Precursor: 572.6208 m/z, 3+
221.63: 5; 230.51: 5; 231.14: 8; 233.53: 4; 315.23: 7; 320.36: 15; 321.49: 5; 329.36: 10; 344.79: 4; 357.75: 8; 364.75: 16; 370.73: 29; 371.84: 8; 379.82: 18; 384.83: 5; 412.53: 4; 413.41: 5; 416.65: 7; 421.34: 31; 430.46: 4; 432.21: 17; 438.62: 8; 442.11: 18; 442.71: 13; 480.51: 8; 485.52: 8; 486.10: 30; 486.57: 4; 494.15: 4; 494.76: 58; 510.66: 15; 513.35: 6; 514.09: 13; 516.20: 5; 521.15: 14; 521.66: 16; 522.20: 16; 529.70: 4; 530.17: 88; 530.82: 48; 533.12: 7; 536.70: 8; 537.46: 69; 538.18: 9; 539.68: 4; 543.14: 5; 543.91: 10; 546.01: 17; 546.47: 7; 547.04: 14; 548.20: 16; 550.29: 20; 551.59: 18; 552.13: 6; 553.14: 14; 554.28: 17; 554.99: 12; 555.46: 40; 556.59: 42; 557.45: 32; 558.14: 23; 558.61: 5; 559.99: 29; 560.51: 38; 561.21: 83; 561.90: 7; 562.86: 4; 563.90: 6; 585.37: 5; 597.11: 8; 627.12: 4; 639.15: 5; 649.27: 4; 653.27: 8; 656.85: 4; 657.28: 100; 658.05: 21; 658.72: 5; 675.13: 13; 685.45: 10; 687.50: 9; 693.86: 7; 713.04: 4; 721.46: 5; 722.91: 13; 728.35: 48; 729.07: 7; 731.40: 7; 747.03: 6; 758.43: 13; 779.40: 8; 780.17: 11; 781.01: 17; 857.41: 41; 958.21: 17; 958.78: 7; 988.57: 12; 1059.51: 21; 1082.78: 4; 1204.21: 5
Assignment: [TMTpro]-HSQTTEAPQC[Carbamidomethyl]PR
Confidence: 0.99
Modified residues: a TMTpro tag on the N-terminus and carbamidomethylation on C10
Chemical formula: C64[13C]7H115N21[15N]2O24S
Calculated mass: 1714.8382 Da
Intensity explained: 32%
Bonds covered: 7 of 11
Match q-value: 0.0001
Precursor neutral mass: 1714.841 Da
Order taken from the database: S2-T4, A7-P8, P11-R12
Labelled peaks: {"y3": 432.21, "y4": 560.51, "y6": 728.35, "y6^2": 364.75, "y7": 857.41, "b1": 442.11, "b4": 758.43, "b4^2": 379.82, "b6": 988.57, "b6^2": 494.76, "b10^2": 722.91, "b3^2 or y5^2": 329.36, "y9^2 or b7^2": 530.17, "y5 or b3": 657.28, "b7 or y9": 1059.51}

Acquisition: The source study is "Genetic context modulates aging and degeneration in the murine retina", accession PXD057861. Sample source (organism): Mus musculus. Recorded for this sample: material: retina; mixed conditions: nine mouse strains at 4, 12 and 18 months, both sexes, plus pooled carrier channel. Protease: trypsin. Mass spectrometer: Orbitrap Eclipse. Fragmentation method: CID. MS2 resolution: low (0.5 m/z tolerance).